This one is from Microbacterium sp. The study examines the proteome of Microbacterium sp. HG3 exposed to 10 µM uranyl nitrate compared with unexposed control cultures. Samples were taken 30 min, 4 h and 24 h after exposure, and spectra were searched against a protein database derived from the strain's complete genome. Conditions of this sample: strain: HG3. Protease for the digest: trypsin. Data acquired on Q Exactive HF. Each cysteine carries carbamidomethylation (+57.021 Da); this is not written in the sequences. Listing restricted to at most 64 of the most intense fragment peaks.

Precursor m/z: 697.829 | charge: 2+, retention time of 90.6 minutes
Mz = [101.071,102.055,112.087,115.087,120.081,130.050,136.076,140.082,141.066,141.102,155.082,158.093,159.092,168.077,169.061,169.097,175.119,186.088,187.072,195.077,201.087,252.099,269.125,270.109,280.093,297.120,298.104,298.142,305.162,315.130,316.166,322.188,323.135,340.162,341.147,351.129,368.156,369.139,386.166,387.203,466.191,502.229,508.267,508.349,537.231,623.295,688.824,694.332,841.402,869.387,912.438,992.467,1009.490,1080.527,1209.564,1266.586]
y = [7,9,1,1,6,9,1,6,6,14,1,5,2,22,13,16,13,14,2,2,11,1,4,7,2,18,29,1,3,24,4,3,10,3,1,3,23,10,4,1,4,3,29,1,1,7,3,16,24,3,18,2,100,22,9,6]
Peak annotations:
y8	1009.490
b3-NH3	298.104
y3	508.267
b3	315.130
y6	841.402
b4-H2O	368.156
b2-H2O	168.077
y9	1080.527
y7	912.438
b3-H2O	297.120
internal AP	169.097
y5	694.332
b2	186.088
internal AP-CO	141.102
y1	175.119
b2-NH3	169.061
internal EA	201.087
b4-NH3	369.139
E immonium	102.055
y10	1209.564
y4	623.295
a1	101.071
y11	1266.586
F immonium	120.081
a2	158.093
b5-NH3	466.191
internal PAF	316.166
b4	386.166
b9-H2O	869.387
y2	322.188
internal PAFAD	502.229
y2-NH3	305.162
parent-H2O^2	688.824
y8-NH3	992.467
internal GE	187.072
W immonium	159.092
internal APAF	387.203
b6-NH3	537.231
R-NH3 immonium	112.087
internal EAP	298.142
Rank 1: QGEAPAFADWFR
Confidence: 0.99
Modified residues: none
Calculated mass: 1393.6415 Da
Share of listed intensity explained: 90%
Cleavages seen: 11 of 11
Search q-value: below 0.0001
Observed mass: 1393.643 Da
Order not shown by the fragments: none